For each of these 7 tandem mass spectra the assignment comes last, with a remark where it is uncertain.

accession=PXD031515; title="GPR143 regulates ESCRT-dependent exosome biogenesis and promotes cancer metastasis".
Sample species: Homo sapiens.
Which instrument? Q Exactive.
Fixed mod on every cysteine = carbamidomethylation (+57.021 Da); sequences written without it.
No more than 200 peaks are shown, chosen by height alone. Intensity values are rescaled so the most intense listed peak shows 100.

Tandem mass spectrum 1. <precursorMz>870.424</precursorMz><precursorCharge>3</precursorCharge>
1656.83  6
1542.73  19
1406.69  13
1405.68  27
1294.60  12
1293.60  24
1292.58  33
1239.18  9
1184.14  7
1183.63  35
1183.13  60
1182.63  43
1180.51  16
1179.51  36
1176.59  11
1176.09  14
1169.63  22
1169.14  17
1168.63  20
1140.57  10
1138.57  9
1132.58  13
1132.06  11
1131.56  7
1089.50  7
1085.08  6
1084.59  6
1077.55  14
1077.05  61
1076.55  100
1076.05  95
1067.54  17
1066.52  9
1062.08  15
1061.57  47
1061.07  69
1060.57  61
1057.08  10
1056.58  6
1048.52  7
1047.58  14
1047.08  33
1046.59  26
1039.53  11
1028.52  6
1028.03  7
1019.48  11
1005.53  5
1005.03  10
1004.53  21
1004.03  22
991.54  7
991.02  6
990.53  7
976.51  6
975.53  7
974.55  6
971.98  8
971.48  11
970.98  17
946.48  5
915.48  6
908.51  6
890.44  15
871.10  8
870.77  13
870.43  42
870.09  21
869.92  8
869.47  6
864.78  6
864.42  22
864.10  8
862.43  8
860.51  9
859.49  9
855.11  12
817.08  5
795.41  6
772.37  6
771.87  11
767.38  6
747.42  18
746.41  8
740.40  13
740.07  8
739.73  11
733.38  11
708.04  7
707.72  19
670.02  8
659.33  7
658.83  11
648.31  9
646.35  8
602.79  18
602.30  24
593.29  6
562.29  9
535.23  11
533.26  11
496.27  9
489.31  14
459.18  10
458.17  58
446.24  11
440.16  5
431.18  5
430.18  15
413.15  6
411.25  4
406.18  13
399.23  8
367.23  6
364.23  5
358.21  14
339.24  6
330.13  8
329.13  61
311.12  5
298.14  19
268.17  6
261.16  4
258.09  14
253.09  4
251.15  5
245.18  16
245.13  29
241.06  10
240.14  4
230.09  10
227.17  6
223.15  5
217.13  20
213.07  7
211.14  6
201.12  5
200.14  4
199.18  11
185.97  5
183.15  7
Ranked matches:
1. CPAEPLGVELHLLCEELLEACR isolated at M+1, almost certain, 99%
Matched intensity: 52%
Protein match: Zinc finger FYVE domain-containing protein 26 (ZFYVE26, Q68DK2)
Fragment assignments: 183.15 internal PL-CO, 199.18 internal LL-CO, 211.14 internal PL, 223.15 internal LH-CO, 227.17 internal LL, 230.09 a2, 251.15 internal LH, 258.09 b2, 268.17 internal PLG, 298.14 internal PAE, 311.12 b3-H2O, 329.13 b3, 330.13 b3 M+1, 364.23 internal LHL, 367.23 internal PLGV, 399.23 internal LGVE, 406.18 y3, 430.18 a4, 431.18 a4 M+1, 440.16 b4-H2O, 458.17 b4, 459.18 b4 M+1, 496.27 internal PLGVE, 535.23 y4, 593.29 b11-H2O^2, 602.30 b11^2, 602.79 b11^2 M+1, 648.31 y5, 658.83 b12^2, 659.33 b12^2 M+1, 771.87 y12^2, 772.37 y12^2 M+1, 864.10 parent-H2O^3, 864.42 parent-NH3^3, 870.09 parent^3, 870.43 parent^3 M+1, 870.77 parent^3 M+2, 871.10 parent^3 M+3, 890.44 y7, 970.98 y16^2, 971.48 y16^2 M+1, 971.98 y16^2 M+2, 1019.48 y8, 1048.52 b10-H2O, 1066.52 b10, 1067.54 y18-NH3^2, 1076.05 y18^2, 1076.55 y18^2 M+1, 1077.05 y18^2 M+2, 1077.55 y18^2 M+3, 1131.56 y19-H2O^2, 1132.06 y19-NH3^2, 1132.58 y19-NH3^2 M+1, 1140.57 y19^2, 1176.09 y20^2, 1176.59 y20^2 M+1, 1179.51 y9, 1180.51 y9 M+1, 1292.58 y10, 1293.60 y10 M+1, 1294.60 y10 M+2, 1405.68 y11, 1406.69 y11 M+1, 1542.73 y12

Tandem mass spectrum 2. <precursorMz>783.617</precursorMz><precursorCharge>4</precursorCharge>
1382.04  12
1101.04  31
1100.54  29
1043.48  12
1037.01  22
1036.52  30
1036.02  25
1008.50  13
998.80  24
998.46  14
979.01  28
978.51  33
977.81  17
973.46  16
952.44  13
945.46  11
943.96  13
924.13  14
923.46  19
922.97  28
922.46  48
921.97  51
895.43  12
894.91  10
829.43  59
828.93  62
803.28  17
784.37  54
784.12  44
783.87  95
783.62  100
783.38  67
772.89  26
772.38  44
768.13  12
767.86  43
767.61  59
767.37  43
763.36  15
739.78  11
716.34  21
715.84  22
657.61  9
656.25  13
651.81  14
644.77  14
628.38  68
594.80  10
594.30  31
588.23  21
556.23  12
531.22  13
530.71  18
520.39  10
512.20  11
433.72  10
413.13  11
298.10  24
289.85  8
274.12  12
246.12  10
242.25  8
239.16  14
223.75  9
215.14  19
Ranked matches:
1. HCDVSGM[Oxidation]KEDLWILQDQCRDPAVSVR isolated at M+1, almost certain, 99%
Matched intensity: 61%
Protein match: Condensin-2 complex subunit D3 (NCAPD3, P42695)
Fragment assignments: 298.10 b2, 413.13 b3, 512.20 b4, 530.71 b9^2, 531.22 b9^2 M+1, 588.23 b10^2, 594.30 y10^2, 594.80 y10^2 M+1, 628.38 y6, 644.77 b11^2, 651.81 y11^2, 656.25 b6, 715.84 y12^2, 716.34 y12^2 M+1, 767.37 parent-CH4SO^4, 767.61 parent-CH4SO^4 M+1, 767.86 parent-CH4SO^4 M+2, 772.38 y13^2, 772.89 y13^2 M+1, 803.28 b7, 828.93 y14^2, 829.43 y14^2 M+1, 921.97 y15^2, 922.46 y15^2 M+1, 922.97 y15^2 M+2, 923.46 y15^2 M+3, 978.51 y16^2, 979.01 y16^2 M+1, 998.46 y25^3, 998.80 y25^3 M+1, 1036.02 y17^2, 1036.52 y17^2 M+1, 1037.01 y17^2 M+2, 1100.54 y18^2, 1101.04 y18^2 M+1

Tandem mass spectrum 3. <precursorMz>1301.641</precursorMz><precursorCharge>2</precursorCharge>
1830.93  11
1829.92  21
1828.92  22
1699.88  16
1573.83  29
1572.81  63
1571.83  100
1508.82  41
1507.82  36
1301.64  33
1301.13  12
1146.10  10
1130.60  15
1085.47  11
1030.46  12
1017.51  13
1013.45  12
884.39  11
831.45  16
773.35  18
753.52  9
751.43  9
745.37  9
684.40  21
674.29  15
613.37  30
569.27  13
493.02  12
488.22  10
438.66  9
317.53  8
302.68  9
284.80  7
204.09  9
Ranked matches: unknown

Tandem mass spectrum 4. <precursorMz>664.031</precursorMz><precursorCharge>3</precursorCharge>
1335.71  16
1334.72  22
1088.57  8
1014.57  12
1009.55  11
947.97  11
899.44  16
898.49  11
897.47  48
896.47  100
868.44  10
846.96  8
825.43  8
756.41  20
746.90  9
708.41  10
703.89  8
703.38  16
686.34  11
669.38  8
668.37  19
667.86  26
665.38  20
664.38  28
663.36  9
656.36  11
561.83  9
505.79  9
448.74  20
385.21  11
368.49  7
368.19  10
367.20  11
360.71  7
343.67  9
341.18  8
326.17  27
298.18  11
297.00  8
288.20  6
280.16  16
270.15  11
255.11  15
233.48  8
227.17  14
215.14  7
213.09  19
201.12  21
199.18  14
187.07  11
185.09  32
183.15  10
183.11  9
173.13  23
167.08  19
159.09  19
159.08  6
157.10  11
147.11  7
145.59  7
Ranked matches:
1. PSISLSAPDILPLHCTIR, almost certain, 99%
Matched intensity: 69%
Protein match: Ras-associating and dilute domain-containing protein (RADIL, Q96JH8)
Fragment assignments: 157.10 a2, 159.08 internal SA, 167.08 b2-H2O, 173.13 internal SI-CO, 183.11 internal SI-H2O, 185.09 b2, 199.18 internal IL-CO, 201.12 internal SI, 213.09 internal PD, 215.14 internal TI, 227.17 internal IL, 280.16 b3-H2O, 288.20 y2, 298.18 b3, 326.17 internal PDI, 343.67 y5^2, 367.20 b4-H2O, 385.21 b4, 448.74 y7^2, 561.83 y9^2, 656.36 b7, 667.86 y11^2, 668.37 y11^2 M+1, 686.34 y5, 703.38 y12^2, 703.89 y12^2 M+1, 746.90 y13^2, 846.96 y15^2, 868.44 b9, 896.47 y7, 897.47 y7 M+1, 898.49 y7 M+2, 1009.55 y8, 1334.72 y11, 1335.71 y11 M+1

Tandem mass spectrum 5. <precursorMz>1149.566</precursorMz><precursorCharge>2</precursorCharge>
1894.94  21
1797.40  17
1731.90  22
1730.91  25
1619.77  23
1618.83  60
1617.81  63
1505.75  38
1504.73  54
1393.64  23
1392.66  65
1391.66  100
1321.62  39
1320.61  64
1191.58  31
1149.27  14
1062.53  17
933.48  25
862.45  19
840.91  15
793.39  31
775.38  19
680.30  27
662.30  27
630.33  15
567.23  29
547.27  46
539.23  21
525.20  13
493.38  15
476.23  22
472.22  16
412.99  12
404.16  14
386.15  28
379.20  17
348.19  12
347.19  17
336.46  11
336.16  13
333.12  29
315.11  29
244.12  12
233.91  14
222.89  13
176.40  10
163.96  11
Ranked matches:
1. CATAYILLAEEEATTIAEAEK isolated at M+1, almost certain, 99%
Matched intensity: 81%
Protein match: Suppressor of tumorigenicity 7 protein (ST7, Q9NRC1)
Fragment assignments: 244.12 internal ATA, 315.11 b3-H2O, 333.12 b3, 336.16 internal TAY, 347.19 y3, 348.19 internal AYI, 386.15 b4-H2O, 404.16 b4, 539.23 a5, 547.27 y5, 567.23 b5, 662.30 b6-H2O, 680.30 b6, 775.38 b7-H2O, 793.39 b7, 862.45 y8, 933.48 y9, 1062.53 y10, 1191.58 y11, 1320.61 y12, 1321.62 y12 M+1, 1391.66 y13, 1392.66 y13 M+1, 1393.64 y13 M+2, 1504.73 y14, 1505.75 y14 M+1, 1617.81 y15, 1618.83 y15 M+1, 1619.77 b15-H2O, 1730.91 y16, 1731.90 y16 M+1

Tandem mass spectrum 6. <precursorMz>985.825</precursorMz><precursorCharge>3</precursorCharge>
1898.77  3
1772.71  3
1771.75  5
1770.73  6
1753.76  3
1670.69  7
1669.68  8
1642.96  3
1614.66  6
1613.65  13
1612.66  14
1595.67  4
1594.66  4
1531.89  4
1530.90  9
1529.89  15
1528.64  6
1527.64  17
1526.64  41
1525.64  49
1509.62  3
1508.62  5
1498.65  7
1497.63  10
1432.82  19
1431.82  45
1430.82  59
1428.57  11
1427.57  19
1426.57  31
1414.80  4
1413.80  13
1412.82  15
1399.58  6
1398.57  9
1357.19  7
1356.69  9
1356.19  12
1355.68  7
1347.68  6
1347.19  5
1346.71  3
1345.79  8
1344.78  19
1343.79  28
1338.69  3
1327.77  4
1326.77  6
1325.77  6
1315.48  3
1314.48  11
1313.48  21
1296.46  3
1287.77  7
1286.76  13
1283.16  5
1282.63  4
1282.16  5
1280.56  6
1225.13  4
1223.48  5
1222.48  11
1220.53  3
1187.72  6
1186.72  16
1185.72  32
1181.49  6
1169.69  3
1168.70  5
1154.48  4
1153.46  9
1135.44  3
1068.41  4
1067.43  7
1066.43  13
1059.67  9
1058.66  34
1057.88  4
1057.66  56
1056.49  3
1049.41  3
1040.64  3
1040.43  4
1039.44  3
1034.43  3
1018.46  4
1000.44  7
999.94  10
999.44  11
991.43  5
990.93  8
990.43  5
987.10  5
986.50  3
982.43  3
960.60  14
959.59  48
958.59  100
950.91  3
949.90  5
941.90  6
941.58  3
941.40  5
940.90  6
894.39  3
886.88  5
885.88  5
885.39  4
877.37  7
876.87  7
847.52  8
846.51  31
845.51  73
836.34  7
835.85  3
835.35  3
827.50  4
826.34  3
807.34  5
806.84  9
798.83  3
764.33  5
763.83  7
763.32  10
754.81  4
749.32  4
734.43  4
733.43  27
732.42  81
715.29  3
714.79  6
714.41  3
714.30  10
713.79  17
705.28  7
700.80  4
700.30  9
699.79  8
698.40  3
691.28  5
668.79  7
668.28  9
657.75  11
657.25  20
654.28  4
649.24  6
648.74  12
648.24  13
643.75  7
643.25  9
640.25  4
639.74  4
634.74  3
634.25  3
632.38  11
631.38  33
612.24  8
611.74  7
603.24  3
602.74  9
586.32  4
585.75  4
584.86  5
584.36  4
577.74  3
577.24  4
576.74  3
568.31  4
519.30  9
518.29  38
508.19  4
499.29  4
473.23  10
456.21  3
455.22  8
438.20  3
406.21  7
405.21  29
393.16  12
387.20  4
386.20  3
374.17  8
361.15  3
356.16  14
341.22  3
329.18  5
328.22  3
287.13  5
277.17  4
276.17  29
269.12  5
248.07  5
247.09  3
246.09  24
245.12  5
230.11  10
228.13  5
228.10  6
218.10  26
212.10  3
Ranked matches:
1. NMFDGDRTESCLVSGTQVLLTLLETR, almost certain, 99%
Matched intensity: 85%
Protein match: Serine/threonine-protein phosphatase 6 regulatory subunit 2 (PPP6R2, O75170)
Fragment assignments: 212.10 internal TQ-H2O, 218.10 a2, 228.13 internal QV, 230.11 internal TQ, 246.09 b2, 247.09 b2 M+1, 248.07 internal SC, 269.12 internal GTQ-H2O, 276.17 y2, 277.17 y2 M+1, 287.13 internal GTQ, 328.22 internal LLT, 329.18 internal TQV, 341.22 internal QVL, 361.15 internal SCL, 374.17 internal SGTQ, 386.20 internal GTQV, 387.20 y3-H2O, 393.16 b3, 405.21 y3, 406.21 y3 M+1, 508.19 b4, 518.29 y4, 519.30 y4 M+1, 577.24 b10^2, 577.74 b10^2 M+1, 584.36 y10-H2O^2, 584.86 y10-H2O^2 M+1, 631.38 y5, 632.38 y5 M+1, 648.24 b11-H2O^2, 648.74 b11-H2O^2 M+1, 649.24 b11-H2O^2 M+2, 657.25 b11^2, 657.75 b11^2 M+1, 705.28 b12-NH3^2, 713.79 b12^2, 714.30 b12^2 M+1, 714.41 y6-H2O, 714.79 b12^2 M+2, 715.29 b12^2 M+3, 732.42 y6, 733.43 y6 M+1, 734.43 y6 M+2, 754.81 b13-NH3^2, 763.32 b13^2, 763.83 b13^2 M+1, 764.33 b13^2 M+2, 806.84 b14^2, 807.34 b14^2 M+1, 826.34 b15-H2O^2, 827.50 y7-H2O, 835.35 b15^2, 835.85 b15^2 M+1, 836.34 b7, 845.51 y7, 846.51 y7 M+1, 847.52 y7 M+2, 876.87 b16-H2O^2, 877.37 b16-H2O^2 M+1, 885.88 b16^2, 940.90 b17-H2O^2, 941.40 b17-H2O^2 M+1, 941.58 y8-NH3, 941.90 b17-H2O^2 M+2, 949.90 b17^2, 958.59 y8, 959.59 y8 M+1, 960.60 y8 M+2, 990.43 b18-H2O^2, 990.93 b18-NH3^2, 991.43 b18-NH3^2 M+1, 999.44 b18^2, 999.94 b18^2 M+1, 1000.44 b18^2 M+2, 1040.64 y9-NH3, 1049.41 b9-NH3, 1057.66 y9, 1058.66 y9 M+1, 1059.67 y9 M+2, 1066.43 b9, 1067.43 b9 M+1, 1135.44 b10-H2O, 1153.46 b10, 1154.48 b10 M+1, 1168.70 y10-NH3, 1169.69 y10-NH3 M+1, 1185.72 y10, 1186.72 y10 M+1, 1187.72 y10 M+2, 1282.16 y23^2, 1286.76 y11, 1287.77 y11 M+1, 1296.46 b11-NH3, 1313.48 b11, 1314.48 b11 M+1, 1315.48 b11 M+2, 1325.77 y12-H2O, 1326.77 y12-NH3, 1327.77 y12-NH3 M+1, 1343.79 y12, 1344.78 y12 M+1, 1345.79 y12 M+2, 1355.68 y24^2, 1356.19 y24^2 M+1, 1356.69 y24^2 M+2, 1357.19 y24^2 M+3, 1398.57 a12, 1399.58 a12 M+1, 1412.82 y13-H2O, 1413.80 y13-NH3, 1414.80 y13-NH3 M+1, 1426.57 b12, 1427.57 b12 M+1, 1428.57 b12 M+2, 1430.82 y13, 1431.82 y13 M+1, 1432.82 y13 M+2, 1497.63 a13, 1498.65 a13 M+1, 1508.62 b13-NH3, 1509.62 b13-NH3 M+1, 1525.64 b13, 1526.64 b13 M+1, 1527.64 b13 M+2, 1528.64 b13 M+3, 1529.89 y14, 1530.90 y14 M+1, 1531.89 y14 M+2, 1594.66 b14-H2O, 1595.67 b14-H2O M+1, 1612.66 b14, 1613.65 b14 M+1, 1614.66 b14 M+2, 1642.96 y15, 1669.68 b15, 1670.69 b15 M+1, 1770.73 b16, 1771.75 b16 M+1

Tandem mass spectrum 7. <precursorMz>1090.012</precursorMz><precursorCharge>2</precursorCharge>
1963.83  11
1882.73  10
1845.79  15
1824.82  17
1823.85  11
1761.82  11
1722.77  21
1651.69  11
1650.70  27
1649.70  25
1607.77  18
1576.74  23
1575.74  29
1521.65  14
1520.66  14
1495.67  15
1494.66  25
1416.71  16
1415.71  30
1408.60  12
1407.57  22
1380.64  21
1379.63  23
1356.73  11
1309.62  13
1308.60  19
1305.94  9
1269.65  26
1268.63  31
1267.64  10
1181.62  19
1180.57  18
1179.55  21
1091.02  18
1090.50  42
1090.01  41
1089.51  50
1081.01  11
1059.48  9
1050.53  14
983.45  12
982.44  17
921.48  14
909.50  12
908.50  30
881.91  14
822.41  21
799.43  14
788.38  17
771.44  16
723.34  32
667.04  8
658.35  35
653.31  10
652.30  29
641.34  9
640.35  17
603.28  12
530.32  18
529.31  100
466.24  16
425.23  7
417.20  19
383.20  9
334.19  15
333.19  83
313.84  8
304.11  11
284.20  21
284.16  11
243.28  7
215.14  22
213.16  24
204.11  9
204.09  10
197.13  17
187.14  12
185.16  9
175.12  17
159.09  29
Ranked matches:
1. ITSDWCFSCIHIEPVWK isolated at M+1, almost certain, 99%
Matched intensity: 61%
Protein match: DnaJ homolog subfamily C member 16 (DNAJC16, Q9Y2G8)
Fragment assignments: 159.09 imm(W), 187.14 a2, 197.13 b2-H2O, 215.14 b2, 284.16 b3-H2O, 304.11 internal TSD, 333.19 y2, 334.19 y2 M+1, 383.20 internal PVW, 417.20 b4, 529.31 y4, 530.32 y4 M+1, 603.28 b5, 640.35 y5-H2O, 641.34 y5-NH3, 658.35 y5, 771.44 y6, 788.38 y12^2, 908.50 y7, 909.50 y7 M+1, 982.44 y15^2, 1081.01 parent-NH3^2, 1089.51 parent^2, 1090.01 parent^2 M+1, 1090.50 parent^2 M+2, 1181.62 y9, 1268.63 y10, 1269.65 y10 M+1, 1407.57 b11, 1408.60 b11 M+1, 1415.71 y11, 1416.71 y11 M+1, 1520.66 b12, 1521.65 b12 M+1, 1575.74 y12, 1576.74 y12 M+1, 1649.70 b13, 1650.70 b13 M+1, 1651.69 b13 M+2, 1761.82 y13